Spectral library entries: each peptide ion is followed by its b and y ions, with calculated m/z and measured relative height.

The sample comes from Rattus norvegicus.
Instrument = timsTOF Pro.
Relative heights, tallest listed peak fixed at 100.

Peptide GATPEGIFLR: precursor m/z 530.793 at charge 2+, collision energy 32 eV
(230.114,25) [b3]; (288.203,29) [y2]; (435.271,36) [y3]; (548.355,8) [y4]
(605.377,100) [y5]; (734.420,61) [y6]; (831.472,85) [y7]; (932.520,22) [y8]

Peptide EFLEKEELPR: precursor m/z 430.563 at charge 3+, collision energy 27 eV
(272.172,29) [y2]; (385.256,47) [y3]; (386.222,100) [y6++]; (450.743,35) [y7++]
(507.285,97) [y8++]; (514.298,75) [y4]; (580.819,83) [y9++]; (643.341,92) [y5]
(647.340,57) [b5]; (771.436,24) [y6]; (900.479,51) [y7]; (905.425,29) [b7]

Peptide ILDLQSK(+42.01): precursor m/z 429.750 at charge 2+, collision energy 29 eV
(276.155,28) [y2]; (342.202,30) [b3]; (404.214,23) [y3]; (517.298,66) [y4]
(632.325,100) [y5]; (745.409,56) [y6]